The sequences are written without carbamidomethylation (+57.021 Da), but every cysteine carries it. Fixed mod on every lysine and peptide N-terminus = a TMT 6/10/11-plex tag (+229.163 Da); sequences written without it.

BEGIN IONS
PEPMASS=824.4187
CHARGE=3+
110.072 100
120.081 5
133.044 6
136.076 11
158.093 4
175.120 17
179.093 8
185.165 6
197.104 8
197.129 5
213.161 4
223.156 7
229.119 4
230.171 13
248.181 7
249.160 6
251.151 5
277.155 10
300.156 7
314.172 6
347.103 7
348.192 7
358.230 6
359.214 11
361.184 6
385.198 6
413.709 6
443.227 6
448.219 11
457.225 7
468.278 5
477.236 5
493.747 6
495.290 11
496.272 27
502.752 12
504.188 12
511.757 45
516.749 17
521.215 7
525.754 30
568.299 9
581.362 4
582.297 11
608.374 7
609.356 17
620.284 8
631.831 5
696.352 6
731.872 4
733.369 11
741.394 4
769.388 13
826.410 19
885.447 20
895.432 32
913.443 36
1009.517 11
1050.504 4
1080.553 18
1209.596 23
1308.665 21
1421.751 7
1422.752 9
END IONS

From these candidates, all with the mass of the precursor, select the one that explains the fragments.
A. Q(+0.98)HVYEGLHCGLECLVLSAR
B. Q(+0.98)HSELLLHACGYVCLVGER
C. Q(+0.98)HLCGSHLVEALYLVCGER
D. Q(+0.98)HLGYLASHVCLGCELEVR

The answer is Q(+0.98)HLCGSHLVEALYLVCGER, option C. For the b and y ions, the match counts are 3 for A, 5 for B, 25 for C and 4 for D.

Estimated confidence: near certain, 99%
Annotated peaks: y1 (175.120), y3 (361.184), y4 (521.215), y5 (620.284), y6 (733.369), y8 (1009.517), y9 (1080.553), y10 (1209.596), y11 (1308.665), y12 (1421.751), b1 (359.214), b2 (496.272), b3 (609.356), b4 (769.388), b4(2+) (385.198), b5 (826.410), b5(2+) (413.709), b6 (913.443), b6(2+) (457.225), b7 (1050.504), b7(2+) (525.754), b8(2+) (582.297), b9(2+) (631.831), b10(2+) (696.352), b11(2+) (731.872), y1-NH3 (158.093), y4-NH3 (504.188), b6-H2O (895.432), b6-H2O(2+) (448.219), b7-H2O(2+) (516.749), a2 (468.278), a3 (581.362), a4 (741.394), a6 (885.447), LV-CO internal (185.165), LV internal (213.161), HL-CO internal (223.156), VE internal (229.119), LY-CO internal (249.160), HL internal (251.151), LY internal (277.155), VEA internal (300.156), EAL internal (314.172), CGE internal (347.103), ALY internal (348.192), EALY internal (477.236), imm(H) (110.072), imm(C(cam)) (133.044), imm(Y) (136.076), tag ion (230.171), y12 M+1 (1422.752)